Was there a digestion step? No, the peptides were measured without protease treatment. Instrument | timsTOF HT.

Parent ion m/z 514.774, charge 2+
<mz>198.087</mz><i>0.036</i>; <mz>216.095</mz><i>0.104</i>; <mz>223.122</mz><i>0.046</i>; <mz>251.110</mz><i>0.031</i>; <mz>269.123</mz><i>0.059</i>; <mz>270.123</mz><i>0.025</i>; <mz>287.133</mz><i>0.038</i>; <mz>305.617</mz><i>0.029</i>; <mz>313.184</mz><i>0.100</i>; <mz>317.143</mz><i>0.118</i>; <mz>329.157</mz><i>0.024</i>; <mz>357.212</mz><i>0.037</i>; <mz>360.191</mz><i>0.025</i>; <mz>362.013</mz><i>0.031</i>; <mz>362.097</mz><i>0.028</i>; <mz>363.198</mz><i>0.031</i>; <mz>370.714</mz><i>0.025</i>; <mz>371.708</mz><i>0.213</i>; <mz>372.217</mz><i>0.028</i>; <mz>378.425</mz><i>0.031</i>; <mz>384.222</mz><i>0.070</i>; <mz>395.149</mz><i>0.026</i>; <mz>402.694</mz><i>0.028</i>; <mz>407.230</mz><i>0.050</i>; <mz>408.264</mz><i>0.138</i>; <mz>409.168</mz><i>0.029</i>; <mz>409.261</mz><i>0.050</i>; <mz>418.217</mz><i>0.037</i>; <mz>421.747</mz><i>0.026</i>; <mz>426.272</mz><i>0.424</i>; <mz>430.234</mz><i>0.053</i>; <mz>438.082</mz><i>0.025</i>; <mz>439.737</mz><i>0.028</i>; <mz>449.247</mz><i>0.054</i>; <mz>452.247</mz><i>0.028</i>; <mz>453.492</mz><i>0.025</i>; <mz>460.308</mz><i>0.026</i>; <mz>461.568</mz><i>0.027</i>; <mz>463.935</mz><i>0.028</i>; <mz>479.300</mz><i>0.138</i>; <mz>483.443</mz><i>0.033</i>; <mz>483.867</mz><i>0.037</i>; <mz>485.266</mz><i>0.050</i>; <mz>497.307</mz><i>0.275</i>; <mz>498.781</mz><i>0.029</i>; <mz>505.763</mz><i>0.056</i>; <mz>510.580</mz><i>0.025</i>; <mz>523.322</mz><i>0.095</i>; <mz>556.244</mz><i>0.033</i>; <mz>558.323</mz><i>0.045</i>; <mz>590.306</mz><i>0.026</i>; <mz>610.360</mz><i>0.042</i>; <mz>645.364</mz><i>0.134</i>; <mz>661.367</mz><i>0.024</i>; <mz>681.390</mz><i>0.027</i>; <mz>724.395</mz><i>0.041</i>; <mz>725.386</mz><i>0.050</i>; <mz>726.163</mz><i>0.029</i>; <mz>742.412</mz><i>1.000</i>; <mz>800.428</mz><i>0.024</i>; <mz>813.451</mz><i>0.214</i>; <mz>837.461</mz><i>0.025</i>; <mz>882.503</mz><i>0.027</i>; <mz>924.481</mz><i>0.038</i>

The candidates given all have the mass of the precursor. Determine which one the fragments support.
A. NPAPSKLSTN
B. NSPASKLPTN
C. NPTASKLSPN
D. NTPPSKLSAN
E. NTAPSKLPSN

E; NTAPSKLPSN.

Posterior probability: 99%
Fragment ions: 742.412 is y7, 426.272 is internal-PSKL, 813.451 is y8, 371.708 is y7++, 645.364 is y6, 317.143 is y3, 216.095 is b2, 523.322 is internal-PSKLP, 384.222 is internal-APSK, 269.123 is b3-H2O, 505.763 is parent-H2O++, 430.234 is y4, 407.230 is y8++, 725.386 is y7-NH3, 558.323 is y5, 610.360 is internal-PSKLPS, 724.395 is y7-H2O, 287.133 is b3, 198.087 is b2-H2O, 363.198 is y7-NH3++, 439.737 is b9-H2O++